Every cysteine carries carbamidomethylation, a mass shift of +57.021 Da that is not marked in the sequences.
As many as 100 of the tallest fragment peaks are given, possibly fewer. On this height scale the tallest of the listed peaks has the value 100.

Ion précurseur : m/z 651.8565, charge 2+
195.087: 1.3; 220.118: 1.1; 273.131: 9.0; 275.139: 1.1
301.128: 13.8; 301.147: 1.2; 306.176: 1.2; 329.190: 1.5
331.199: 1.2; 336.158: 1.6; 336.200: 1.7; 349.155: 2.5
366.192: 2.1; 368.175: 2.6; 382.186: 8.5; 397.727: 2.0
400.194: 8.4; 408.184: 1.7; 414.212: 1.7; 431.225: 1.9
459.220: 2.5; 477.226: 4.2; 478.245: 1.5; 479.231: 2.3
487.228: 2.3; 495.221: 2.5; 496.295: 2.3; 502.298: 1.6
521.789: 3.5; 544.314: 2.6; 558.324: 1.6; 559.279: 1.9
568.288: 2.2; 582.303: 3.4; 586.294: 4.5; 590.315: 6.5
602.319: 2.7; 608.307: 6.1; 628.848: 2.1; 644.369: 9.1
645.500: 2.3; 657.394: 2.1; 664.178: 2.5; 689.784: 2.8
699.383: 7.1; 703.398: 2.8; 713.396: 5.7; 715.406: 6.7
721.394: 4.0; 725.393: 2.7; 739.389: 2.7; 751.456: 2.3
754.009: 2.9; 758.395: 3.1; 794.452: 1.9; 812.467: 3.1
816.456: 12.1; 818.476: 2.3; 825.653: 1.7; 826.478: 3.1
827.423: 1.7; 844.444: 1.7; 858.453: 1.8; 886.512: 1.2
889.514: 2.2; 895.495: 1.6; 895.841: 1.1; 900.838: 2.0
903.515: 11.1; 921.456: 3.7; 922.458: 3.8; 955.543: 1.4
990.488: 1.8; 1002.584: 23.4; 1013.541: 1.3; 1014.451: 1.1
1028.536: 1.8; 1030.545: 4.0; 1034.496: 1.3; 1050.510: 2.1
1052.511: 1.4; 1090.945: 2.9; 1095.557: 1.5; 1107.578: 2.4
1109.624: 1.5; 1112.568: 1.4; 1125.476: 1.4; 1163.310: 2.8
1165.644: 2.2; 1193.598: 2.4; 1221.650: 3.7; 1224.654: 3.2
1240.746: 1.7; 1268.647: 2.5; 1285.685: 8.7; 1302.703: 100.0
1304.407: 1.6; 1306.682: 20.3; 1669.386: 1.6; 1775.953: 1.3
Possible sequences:
1. HYVSILLQSDK (99%)
Modified residues: none
Precursor mass error: +0.4 ppm
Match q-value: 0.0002
Protein: ER membrane protein complex subunit 3 (Emc3, Q99KI3)
Protein's organism: Mus musculus
Marked peaks: y4 at 477.226, y5 +L at 590.315, y6 +L at 703.398, y8 +SI at 903.515, y9 +V at 1002.584, y10 +Y at 1165.644, b2 +HY at 301.128, b3 +V at 400.194, b4 +S at 487.228, b6 +IL at 713.396, b7 +L at 826.478, y4-H2O at 459.220, b3-H2O at 382.186, b5-H2O at 582.303, a2 at 273.131, parent at 1302.703

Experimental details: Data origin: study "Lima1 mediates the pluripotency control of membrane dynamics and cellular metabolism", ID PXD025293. The sample analysed here came from Mus musculus. Experimental condition: treatment: proximity-dependent biotinylation of Lima1 interactors; extract: anti-biotin antibody enrichment of biotinylated peptides. The protein sample was treated with trypsin for digestion. The instrument in this experiment was timsTOF Pro. Peaks come from MaxQuant's processed lists, in which most multiply charged fragments are given as 1+.